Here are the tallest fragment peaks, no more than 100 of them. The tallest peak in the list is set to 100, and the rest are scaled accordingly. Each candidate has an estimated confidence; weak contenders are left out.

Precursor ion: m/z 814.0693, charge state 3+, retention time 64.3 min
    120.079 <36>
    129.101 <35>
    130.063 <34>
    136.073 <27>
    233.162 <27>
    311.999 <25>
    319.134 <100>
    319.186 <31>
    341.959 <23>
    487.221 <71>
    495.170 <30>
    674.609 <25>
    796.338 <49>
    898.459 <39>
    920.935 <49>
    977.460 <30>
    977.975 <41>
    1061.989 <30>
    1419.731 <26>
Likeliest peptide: FLSC(cam)HGPLANRQPGSAFLPAHY [tentative]
Measured neutral mass: 2439.186 Da
Peak identities:
  120.079 imm(F)
  136.073 imm(Y)
  233.162 a2
  319.134 y2
  487.221 y4
  898.459 y17++
  920.935 b17++

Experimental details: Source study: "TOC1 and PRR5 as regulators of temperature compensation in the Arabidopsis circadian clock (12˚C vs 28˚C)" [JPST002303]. The sample derives from Arabidopsis thaliana. For digestion, trypsin was used. Instrument = Orbitrap Exploris 480; fragmentation = HCD.